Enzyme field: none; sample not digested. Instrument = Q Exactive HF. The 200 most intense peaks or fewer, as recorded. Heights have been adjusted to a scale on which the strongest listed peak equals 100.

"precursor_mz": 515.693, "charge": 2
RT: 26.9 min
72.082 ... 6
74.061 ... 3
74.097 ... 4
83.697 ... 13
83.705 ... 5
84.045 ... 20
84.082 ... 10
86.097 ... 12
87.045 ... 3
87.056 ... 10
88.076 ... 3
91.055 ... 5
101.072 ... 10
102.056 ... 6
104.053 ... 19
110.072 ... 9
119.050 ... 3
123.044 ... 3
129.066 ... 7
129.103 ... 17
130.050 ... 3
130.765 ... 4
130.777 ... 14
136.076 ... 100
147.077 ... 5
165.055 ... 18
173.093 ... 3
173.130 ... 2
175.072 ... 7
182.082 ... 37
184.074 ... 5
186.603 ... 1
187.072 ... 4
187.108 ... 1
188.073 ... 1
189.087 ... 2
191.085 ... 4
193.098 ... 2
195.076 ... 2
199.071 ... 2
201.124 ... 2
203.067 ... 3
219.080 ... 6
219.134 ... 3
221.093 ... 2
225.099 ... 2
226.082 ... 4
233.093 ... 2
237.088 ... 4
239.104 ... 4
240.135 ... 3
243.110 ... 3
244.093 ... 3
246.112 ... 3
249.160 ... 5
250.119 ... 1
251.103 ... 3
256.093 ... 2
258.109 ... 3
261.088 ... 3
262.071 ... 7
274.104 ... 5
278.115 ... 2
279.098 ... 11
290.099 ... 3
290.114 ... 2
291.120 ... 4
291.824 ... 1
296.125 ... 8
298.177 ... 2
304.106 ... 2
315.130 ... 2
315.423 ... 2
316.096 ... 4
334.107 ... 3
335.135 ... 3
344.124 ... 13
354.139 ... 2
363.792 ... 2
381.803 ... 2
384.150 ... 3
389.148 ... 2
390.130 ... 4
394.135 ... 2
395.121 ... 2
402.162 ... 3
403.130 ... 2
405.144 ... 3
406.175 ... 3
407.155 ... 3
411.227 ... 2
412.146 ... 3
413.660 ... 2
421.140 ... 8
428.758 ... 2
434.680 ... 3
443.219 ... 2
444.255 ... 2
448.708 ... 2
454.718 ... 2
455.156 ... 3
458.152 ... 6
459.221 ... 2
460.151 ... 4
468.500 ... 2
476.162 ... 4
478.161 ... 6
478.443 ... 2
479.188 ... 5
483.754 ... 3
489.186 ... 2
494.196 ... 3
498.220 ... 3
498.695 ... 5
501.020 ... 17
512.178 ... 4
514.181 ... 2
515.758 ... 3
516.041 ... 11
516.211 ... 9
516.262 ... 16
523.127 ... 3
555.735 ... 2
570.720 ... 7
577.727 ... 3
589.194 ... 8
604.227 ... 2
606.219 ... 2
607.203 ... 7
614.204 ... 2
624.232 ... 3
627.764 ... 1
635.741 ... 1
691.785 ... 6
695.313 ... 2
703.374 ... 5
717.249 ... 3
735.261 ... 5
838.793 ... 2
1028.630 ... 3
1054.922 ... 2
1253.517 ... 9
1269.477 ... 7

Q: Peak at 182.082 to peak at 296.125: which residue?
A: Observed 114.043, residue mass 114.043, matched to asparagine (N).

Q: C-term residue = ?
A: Y, that is, tyrosine.

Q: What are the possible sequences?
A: MSDSGEQNY (prob. 0.99)

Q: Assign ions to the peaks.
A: immonium Y at 136.08, y_1 at 182.08, immonium E-H2O at 84.05, immonium M at 104.05, y_2-NH3 at 279.10, immonium N at 87.06, immonium Q at 101.07, b_4 at 421.14, b_6-H2O at 589.19, y_2 at 296.13, b_6 at 607.20, b_5 at 478.16, immonium E at 102.06, b_2 at 219.08, internal SGE at 274.10, b_7 at 735.26, a_2 at 191.09, b_5-H2O at 460.15, b_3-H2O at 316.10, y_3-NH3 at 407.16, internal SGEQ at 402.16, y_3-H2O at 406.18, internal SDS at 290.10, b_7-H2O at 717.25, b_3 at 334.11, y_2-H2O at 278.12, b_4-H2O at 403.13, internal GEQ at 315.13, internal SGE-H2O at 256.09

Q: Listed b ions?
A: b2, b3, b4, b5, b6 and b7.

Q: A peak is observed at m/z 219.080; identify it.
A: What appears at m/z 219.080 is b_2, namely the first 2 residues (MS), charge 1+.

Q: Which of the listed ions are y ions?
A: y1 and y2.